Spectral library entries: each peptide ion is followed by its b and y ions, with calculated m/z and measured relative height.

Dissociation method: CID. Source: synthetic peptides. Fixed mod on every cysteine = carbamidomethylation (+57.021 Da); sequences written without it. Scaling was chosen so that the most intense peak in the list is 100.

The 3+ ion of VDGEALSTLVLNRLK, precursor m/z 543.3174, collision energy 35
> 215.103: I = 10 [b(2)]
> 260.197: I = 1 [y(2)]
> 272.124: I = 1 [b(3)]
> 322.216: I = 1 [y(5)^2]
> 371.750: I = 1 [y(6)^2]
> 401.167: I = 2 [b(4)]
> 416.298: I = 1 [y(3)]
> 428.292: I = 1 [y(7)^2]
> 472.204: I = 1 [b(5)]
> 478.816: I = 1 [y(8)^2]
> 522.332: I = 9 [y(9)^2]
> 530.341: I = 1 [y(4)]
> 578.874: I = 17 [y(10)^2]
> 585.288: I = 1 [b(6)]
> 614.393: I = 44 [y(11)^2]
> 643.425: I = 1 [y(5)]
> 672.320: I = 1 [b(7)]
> 678.914: I = 6 [y(12)^2]
> 707.425: I = 100 [y(13)^2]
> 741.420: I = 1 [b(14)^2]
> 742.493: I = 1 [y(6)]
> 764.938: I = 42 [y(14)^2]
> 773.368: I = 1 [b(8)]
> 855.577: I = 1 [y(7)]
> 886.452: I = 1 [b(9)]
> 956.625: I = 1 [y(8)]
> 985.520: I = 1 [b(10)]
> 1043.657: I = 1 [y(9)]
> 1156.741: I = 1 [y(10)]

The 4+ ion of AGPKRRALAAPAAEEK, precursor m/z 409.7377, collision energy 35
> 129.066: I = 1 [b(2)]
> 147.113: I = 1 [y(1)]
> 203.103: I = 1 [y(3)^2]
> 222.810: I = 1 [b(6)^3]
> 238.621: I = 3 [y(4)^2]
> 276.155: I = 4 [y(2)]
> 307.863: I = 1 [b(9)^3]
> 322.666: I = 31 [y(6)^2]
> 331.542: I = 10 [b(10)^3]
> 333.712: I = 1 [b(6)^2]
> 358.185: I = 1 [y(7)^2]
> 363.893: I = 36 [b(11)^3]
> 369.230: I = 1 [b(7)^2]
> 376.212: I = 1 [y(11)^3]
> 387.572: I = 28 [b(12)^3]
> 425.772: I = 1 [b(8)^2]
> 428.246: I = 1 [y(12)^3]
> 454.265: I = 4 [b(14)^3]
> 461.291: I = 3 [b(9)^2]
> 470.944: I = 1 [y(13)^3]
> 476.235: I = 22 [y(4)]
> 485.764: I = 1 [y(10)^2]
> 496.809: I = 100 [b(10)^2]
> 497.279: I = 100 [b(15)^3]
> 503.295: I = 1 [y(14)^3]
> 510.315: I = 1 [b(5)]
> 522.302: I = 1 [y(15)^3]
> 545.336: I = 1 [b(11)^2]
> 547.272: I = 11 [y(5)]
> 563.814: I = 1 [y(11)^2]
> 580.854: I = 14 [b(12)^2]
> 616.373: I = 5 [b(13)^2]
> 644.325: I = 3 [y(6)]
> 680.894: I = 1 [b(14)^2]
> 715.362: I = 1 [y(7)]
> 786.399: I = 1 [y(8)]

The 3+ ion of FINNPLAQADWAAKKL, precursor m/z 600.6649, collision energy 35
> 230.168: I = 1 [y(4)^2]
> 260.197: I = 1 [y(2)]
> 261.160: I = 5 [b(2)]
> 265.687: I = 1 [y(5)^2]
> 358.726: I = 1 [y(6)^2]
> 375.203: I = 1 [b(3)]
> 388.292: I = 1 [y(3)]
> 416.240: I = 1 [y(7)^2]
> 451.758: I = 1 [y(8)^2]
> 459.329: I = 1 [y(4)]
> 489.246: I = 2 [b(4)]
> 515.788: I = 2 [y(9)^2]
> 530.366: I = 1 [y(5)]
> 551.306: I = 2 [y(10)^2]
> 607.848: I = 1 [y(11)^2]
> 656.375: I = 19 [y(12)^2]
> 699.382: I = 1 [b(6)]
> 713.396: I = 10 [y(13)^2]
> 716.445: I = 2 [y(6)]
> 770.418: I = 100 [y(14)^2]
> 770.420: I = 100 [b(7)]
> 770.899: I = 100 [b(14)^2]
> 826.960: I = 3 [y(15)^2]
> 831.472: I = 1 [y(7)]
> 834.946: I = 1 [b(15)^2]
> 898.478: I = 1 [b(8)]
> 902.509: I = 1 [y(8)]
> 969.515: I = 1 [b(9)]
> 1030.568: I = 1 [y(9)]
> 1084.542: I = 1 [b(10)]
> 1101.605: I = 1 [y(10)]
> 1214.689: I = 1 [y(11)]
> 1270.621: I = 1 [b(11)]
> 1311.742: I = 1 [y(12)]
> 1341.659: I = 1 [b(12)]
> 1412.696: I = 1 [b(13)]

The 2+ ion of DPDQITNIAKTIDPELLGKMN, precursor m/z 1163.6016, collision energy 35
> 328.114: I = 1 [b(3)]
> 392.196: I = 1 [y(3)]
> 449.218: I = 4 [y(4)]
> 456.173: I = 1 [b(4)]
> 562.302: I = 3 [y(5)]
> 565.300: I = 1 [y(10)^2]
> 569.257: I = 3 [b(5)]
> 599.309: I = 1 [b(11)^2]
> 655.851: I = 1 [b(12)^2]
> 670.304: I = 1 [b(6)]
> 675.386: I = 3 [y(6)]
> 761.891: I = 1 [b(14)^2]
> 784.347: I = 2 [b(7)]
> 804.428: I = 1 [y(7)]
> 826.412: I = 1 [b(15)^2]
> 879.477: I = 1 [y(16)^2]
> 882.954: I = 2 [b(16)^2]
> 897.431: I = 8 [b(8)]
> 901.481: I = 66 [y(8)]
> 936.019: I = 1 [y(17)^2]
> 939.496: I = 3 [b(17)^2]
> 968.007: I = 2 [b(18)^2]
> 968.468: I = 6 [b(9)]
> 1000.048: I = 8 [y(18)^2]
> 1016.508: I = 6 [y(9)]
> 1032.055: I = 2 [b(19)^2]
> 1057.562: I = 13 [y(19)^2]
> 1096.563: I = 4 [b(10)]
> 1097.575: I = 54 [b(20)^2]
> 1106.088: I = 100 [y(20)^2]
> 1129.592: I = 1 [y(10)]
> 1197.611: I = 2 [b(11)]
> 1230.640: I = 4 [y(11)]
> 1310.695: I = 21 [b(12)]
> 1358.735: I = 3 [y(12)]
> 1425.722: I = 55 [b(13)]
> 1429.772: I = 5 [y(13)]
> 1522.775: I = 1 [b(14)]
> 1542.856: I = 1 [y(14)]
> 1651.817: I = 2 [b(15)]
> 1656.899: I = 1 [y(15)]
> 1757.947: I = 2 [y(16)]
> 1764.901: I = 2 [b(16)]
> 1871.031: I = 1 [y(17)]
> 1877.985: I = 3 [b(17)]
> 1935.007: I = 1 [b(18)]

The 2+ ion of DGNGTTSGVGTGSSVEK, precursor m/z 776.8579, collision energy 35
> 276.155: I = 4 [y(2)]
> 287.099: I = 1 [b(3)]
> 344.120: I = 3 [b(4)]
> 375.224: I = 4 [y(3)]
> 432.227: I = 1 [y(9)^2]
> 445.168: I = 3 [b(5)]
> 462.256: I = 8 [y(4)]
> 504.254: I = 1 [y(11)^2]
> 546.215: I = 3 [b(6)]
> 549.288: I = 5 [y(5)]
> 606.309: I = 22 [y(6)]
> 633.247: I = 5 [b(7)]
> 690.834: I = 6 [y(15)^2]
> 707.357: I = 14 [y(7)]
> 719.344: I = 4 [y(16)^2]
> 764.378: I = 100 [y(8)]
> 789.337: I = 8 [b(9)]
> 846.359: I = 4 [b(10)]
> 863.447: I = 14 [y(9)]
> 920.468: I = 39 [y(10)]
> 947.406: I = 5 [b(11)]
> 1004.428: I = 1 [b(12)]
> 1007.500: I = 34 [y(11)]
> 1091.460: I = 4 [b(13)]
> 1108.548: I = 31 [y(12)]
> 1178.492: I = 1 [b(14)]
> 1209.596: I = 6 [y(13)]
> 1266.617: I = 7 [y(14)]
> 1277.560: I = 3 [b(15)]
> 1380.660: I = 1 [y(15)]
> 1406.603: I = 5 [b(16)]

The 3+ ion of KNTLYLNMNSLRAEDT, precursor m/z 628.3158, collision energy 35
> 229.142: I = 1 [b(4)^2]
> 235.092: I = 6 [y(2)]
> 243.145: I = 1 [b(2)]
> 296.140: I = 1 [y(5)^2]
> 344.193: I = 1 [b(3)]
> 364.135: I = 1 [y(3)]
> 367.216: I = 2 [b(6)^2]
> 396.198: I = 1 [y(7)^2]
> 424.237: I = 2 [b(7)^2]
> 435.172: I = 5 [y(4)]
> 453.220: I = 3 [y(8)^2]
> 457.277: I = 2 [b(4)]
> 489.758: I = 9 [b(8)^2]
> 518.740: I = 3 [y(9)^2]
> 546.779: I = 7 [b(9)^2]
> 575.761: I = 5 [y(10)^2]
> 590.295: I = 14 [b(10)^2]
> 591.273: I = 13 [y(5)]
> 620.340: I = 8 [b(5)]
> 632.304: I = 1 [y(11)^2]
> 646.837: I = 2 [b(11)^2]
> 704.357: I = 7 [y(6)]
> 713.835: I = 3 [y(12)^2]
> 724.888: I = 29 [b(12)^2]
> 733.424: I = 7 [b(6)]
> 760.406: I = 21 [b(13)^2]
> 770.377: I = 1 [y(13)^2]
> 791.389: I = 6 [y(7)]
> 820.901: I = 1 [y(14)^2]
> 824.927: I = 100 [b(14)^2]
> 847.467: I = 10 [b(7)]
> 882.441: I = 61 [b(15)^2]
> 905.432: I = 7 [y(8)]
> 978.508: I = 4 [b(8)]
> 1036.473: I = 2 [y(9)]
> 1092.551: I = 1 [b(9)]
> 1150.516: I = 1 [y(10)]
> 1179.583: I = 1 [b(10)]
> 1292.667: I = 1 [b(11)]

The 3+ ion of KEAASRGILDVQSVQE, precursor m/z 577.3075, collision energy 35
> 244.129: I = 1 [b(5)^2]
> 258.145: I = 10 [b(2)]
> 276.119: I = 13 [y(2)]
> 322.180: I = 1 [b(6)^2]
> 329.182: I = 1 [b(3)]
> 375.187: I = 1 [y(3)]
> 400.219: I = 1 [b(4)]
> 462.219: I = 3 [y(4)]
> 463.775: I = 2 [b(9)^2]
> 487.251: I = 1 [b(5)]
> 521.288: I = 3 [b(10)^2]
> 570.822: I = 3 [b(11)^2]
> 590.278: I = 1 [y(5)]
> 622.336: I = 1 [y(11)^2]
> 634.852: I = 16 [b(12)^2]
> 643.352: I = 1 [b(6)]
> 665.852: I = 1 [y(12)^2]
> 678.367: I = 12 [b(13)^2]
> 689.346: I = 1 [y(6)]
> 700.374: I = 1 [b(7)]
> 701.370: I = 1 [y(13)^2]
> 727.902: I = 100 [b(14)^2]
> 736.889: I = 1 [y(14)^2]
> 791.931: I = 91 [b(15)^2]
> 801.410: I = 2 [y(15)^2]
> 804.373: I = 1 [y(7)]
> 813.458: I = 1 [b(8)]
> 917.457: I = 1 [y(8)]
> 926.542: I = 1 [b(9)]
> 1030.542: I = 1 [y(9)]
> 1041.569: I = 1 [b(10)]
> 1140.637: I = 1 [b(11)]
> 1243.664: I = 1 [y(11)]

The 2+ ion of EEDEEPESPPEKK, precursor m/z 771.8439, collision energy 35
> 259.092: I = 3 [b(2)]
> 275.208: I = 5 [y(2)]
> 343.198: I = 1 [y(6)^2]
> 374.119: I = 12 [b(3)]
> 404.250: I = 1 [y(3)]
> 456.245: I = 4 [y(8)^2]
> 501.303: I = 4 [y(4)]
> 503.162: I = 4 [b(4)]
> 520.767: I = 4 [y(9)^2]
> 585.288: I = 13 [y(10)^2]
> 598.356: I = 48 [y(5)]
> 632.205: I = 11 [b(5)]
> 642.801: I = 26 [y(11)^2]
> 685.388: I = 26 [y(6)]
> 707.323: I = 8 [y(12)^2]
> 729.257: I = 1 [b(6)]
> 814.430: I = 3 [y(7)]
> 858.300: I = 4 [b(7)]
> 911.483: I = 100 [y(8)]
> 945.332: I = 12 [b(8)]
> 1040.526: I = 17 [y(9)]
> 1042.385: I = 1 [b(9)]
> 1139.438: I = 1 [b(10)]
> 1169.568: I = 7 [y(10)]
> 1268.480: I = 6 [b(11)]
> 1284.595: I = 3 [y(11)]
> 1396.575: I = 4 [b(12)]
> 1413.638: I = 1 [y(12)]

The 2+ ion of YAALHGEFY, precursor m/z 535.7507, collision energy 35
> 182.081: I = 41 [y(1)]
> 235.108: I = 21 [b(2)]
> 306.145: I = 8 [b(3)]
> 307.158: I = 1 [b(6)^2]
> 329.150: I = 68 [y(2)]
> 383.182: I = 1 [y(6)^2]
> 418.701: I = 5 [y(7)^2]
> 419.229: I = 5 [b(4)]
> 445.214: I = 33 [b(8)^2]
> 454.219: I = 6 [y(8)^2]
> 458.192: I = 2 [y(3)]
> 515.214: I = 4 [y(4)]
> 556.288: I = 12 [b(5)]
> 613.309: I = 2 [b(6)]
> 652.273: I = 9 [y(5)]
> 742.352: I = 84 [b(7)]
> 765.357: I = 11 [y(6)]
> 836.394: I = 57 [y(7)]
> 889.420: I = 100 [b(8)]
> 907.431: I = 7 [y(8)]

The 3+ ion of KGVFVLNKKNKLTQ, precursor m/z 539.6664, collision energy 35
> 147.076: I = 1 [y(1)]
> 186.124: I = 1 [b(2)]
> 245.155: I = 1 [y(4)^2]
> 248.124: I = 2 [y(2)]
> 266.168: I = 1 [b(5)^2]
> 285.192: I = 1 [b(3)]
> 302.177: I = 1 [y(5)^2]
> 361.208: I = 1 [y(3)]
> 366.224: I = 5 [y(6)^2]
> 430.272: I = 3 [y(7)^2]
> 432.261: I = 1 [b(4)]
> 443.779: I = 1 [b(8)^2]
> 487.293: I = 3 [y(8)^2]
> 489.303: I = 3 [y(4)]
> 507.827: I = 7 [b(9)^2]
> 531.329: I = 6 [b(5)]
> 543.835: I = 1 [y(9)^2]
> 564.848: I = 3 [b(10)^2]
> 603.346: I = 7 [y(5)]
> 628.896: I = 3 [b(11)^2]
> 644.413: I = 4 [b(6)]
> 666.904: I = 15 [y(11)^2]
> 685.438: I = 12 [b(12)^2]
> 716.438: I = 18 [y(12)^2]
> 731.441: I = 7 [y(6)]
> 744.948: I = 100 [y(13)^2]
> 758.456: I = 2 [b(7)]
> 859.536: I = 1 [y(7)]
> 886.551: I = 5 [b(8)]
> 973.579: I = 1 [y(8)]
> 1014.646: I = 1 [b(9)]
> 1086.663: I = 1 [y(9)]
> 1128.689: I = 1 [b(10)]
> 1185.731: I = 1 [y(10)]

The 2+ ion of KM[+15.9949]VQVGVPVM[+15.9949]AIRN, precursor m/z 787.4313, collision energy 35
> 276.138: I = 6 [b(2)]
> 289.162: I = 3 [y(2)]
> 375.206: I = 6 [b(3)]
> 402.246: I = 2 [y(3)]
> 408.723: I = 4 [y(7)^2]
> 428.241: I = 8 [b(8)^2]
> 458.258: I = 4 [y(8)^2]
> 473.283: I = 10 [y(4)]
> 503.265: I = 11 [b(4)]
> 536.303: I = 5 [y(10)^2]
> 551.293: I = 4 [b(10)^2]
> 600.332: I = 14 [y(11)^2]
> 602.333: I = 20 [b(5)]
> 620.318: I = 13 [y(5)]
> 643.354: I = 17 [b(12)^2]
> 649.866: I = 9 [y(12)^2]
> 659.354: I = 17 [b(6)]
> 719.387: I = 14 [y(6)]
> 721.405: I = 92 [b(13)^2]
> 723.384: I = 100 [y(13)^2]
> 758.423: I = 77 [b(7)]
> 816.440: I = 85 [y(7)]
> 855.476: I = 9 [b(8)]
> 915.508: I = 9 [y(8)]
> 954.544: I = 17 [b(9)]
> 972.530: I = 59 [y(9)]
> 1071.598: I = 21 [y(10)]
> 1101.579: I = 4 [b(10)]
> 1172.617: I = 3 [b(11)]
> 1199.656: I = 12 [y(11)]
> 1285.701: I = 5 [b(12)]
> 1298.725: I = 8 [y(12)]
> 1441.802: I = 3 [b(13)]
> 1445.760: I = 4 [y(13)]

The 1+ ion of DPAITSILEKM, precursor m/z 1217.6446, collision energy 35
> 397.208: I = 3 [b(4)]
> 407.196: I = 1 [y(3)]
> 498.256: I = 5 [b(5)]
> 520.280: I = 2 [y(4)]
> 585.288: I = 4 [b(6)]
> 633.364: I = 3 [y(5)]
> 698.372: I = 13 [b(7)]
> 720.396: I = 5 [y(6)]
> 811.456: I = 25 [b(8)]
> 821.444: I = 9 [y(7)]
> 934.528: I = 5 [y(8)]
> 940.499: I = 37 [b(9)]
> 1005.565: I = 6 [y(9)]
> 1068.594: I = 7 [b(10)]
> 1102.618: I = 100 [y(10)]